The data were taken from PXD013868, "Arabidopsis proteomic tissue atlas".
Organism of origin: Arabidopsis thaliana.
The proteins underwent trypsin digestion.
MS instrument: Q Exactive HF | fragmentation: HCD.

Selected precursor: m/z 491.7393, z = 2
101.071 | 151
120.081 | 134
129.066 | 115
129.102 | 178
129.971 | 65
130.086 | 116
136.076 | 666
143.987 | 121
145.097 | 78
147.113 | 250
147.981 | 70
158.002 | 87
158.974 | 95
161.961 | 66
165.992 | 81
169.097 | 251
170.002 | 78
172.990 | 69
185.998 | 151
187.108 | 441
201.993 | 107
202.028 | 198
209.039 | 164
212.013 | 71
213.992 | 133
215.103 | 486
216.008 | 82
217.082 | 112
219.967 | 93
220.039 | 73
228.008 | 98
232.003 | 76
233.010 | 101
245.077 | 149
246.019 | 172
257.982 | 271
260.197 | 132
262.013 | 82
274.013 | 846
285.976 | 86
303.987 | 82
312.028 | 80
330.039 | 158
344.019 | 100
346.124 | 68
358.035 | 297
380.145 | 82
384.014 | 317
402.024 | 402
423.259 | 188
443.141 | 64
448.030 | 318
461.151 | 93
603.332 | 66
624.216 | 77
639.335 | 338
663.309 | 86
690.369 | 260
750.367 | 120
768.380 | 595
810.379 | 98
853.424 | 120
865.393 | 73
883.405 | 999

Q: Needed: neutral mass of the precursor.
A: M = (m/z − 1.00728) × 2 = 981.464 Da.

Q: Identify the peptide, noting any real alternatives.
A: VDESEYLK
Assignment confidence: 99%

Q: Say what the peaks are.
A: {"y1 +K": 147.113, "y2 +L": 260.197, "y3 +Y": 423.259, "y5 +SE": 639.335, "y6 +E": 768.380, "y7 +D": 883.405, "b2 +VD": 215.103, "y1-H2O": 129.102, "y1-NH3": 130.086, "y6-H2O": 750.367, "y7-H2O": 865.393, "a2": 187.108, "int. ESE": 346.124, "int. SEY": 380.145, "int. DESE": 461.151, "imm. Y": 136.076}

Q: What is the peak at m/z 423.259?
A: m/z: 423.259 | Ion: y3 | Description: the last 3 residues (YLK), charge 1+